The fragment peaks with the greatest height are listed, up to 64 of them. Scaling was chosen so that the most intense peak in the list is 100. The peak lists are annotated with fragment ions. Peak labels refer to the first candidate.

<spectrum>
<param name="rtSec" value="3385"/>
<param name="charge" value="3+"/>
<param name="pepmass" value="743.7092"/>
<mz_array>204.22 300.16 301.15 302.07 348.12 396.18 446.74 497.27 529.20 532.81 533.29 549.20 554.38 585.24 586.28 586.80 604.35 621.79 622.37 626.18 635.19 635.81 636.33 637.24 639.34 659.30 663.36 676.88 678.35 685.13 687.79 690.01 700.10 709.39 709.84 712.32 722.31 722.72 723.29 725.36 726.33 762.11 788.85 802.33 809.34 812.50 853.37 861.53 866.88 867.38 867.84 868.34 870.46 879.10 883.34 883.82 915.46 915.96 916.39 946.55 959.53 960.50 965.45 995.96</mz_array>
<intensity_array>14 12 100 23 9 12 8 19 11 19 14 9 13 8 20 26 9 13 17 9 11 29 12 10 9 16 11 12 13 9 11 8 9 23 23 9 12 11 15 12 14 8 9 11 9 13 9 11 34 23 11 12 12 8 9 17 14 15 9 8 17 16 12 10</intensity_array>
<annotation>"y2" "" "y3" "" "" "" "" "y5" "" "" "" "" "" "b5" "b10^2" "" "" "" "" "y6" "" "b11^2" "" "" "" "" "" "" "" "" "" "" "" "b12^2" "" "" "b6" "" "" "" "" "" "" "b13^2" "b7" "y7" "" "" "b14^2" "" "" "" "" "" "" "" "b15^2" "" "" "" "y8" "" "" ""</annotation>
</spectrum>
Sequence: LRDVTHSTM(+15.99)NVFWEPVPGK
P(correct): 99%
Runners-up: none in contention
Explained intensity: 35% | Backbone bonds with an ion: 11 of 18 | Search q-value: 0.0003 | From protein: Collagen alpha-1(XII) chain (COL12A1, Q99715) | Residues: 1574-1592 | Species: Homo sapiens | Order not shown by the fragments: L1-T5, T8-N10, G18-K19

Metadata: The sample analysed here came from Homo sapiens. Sample details: clinical group: ovarian surgery patients. Digestion: trypsin. Fragment spectra were generated by HCD and measured on Orbitrap Eclipse. The fragment scans are low resolution (about ±0.5 m/z).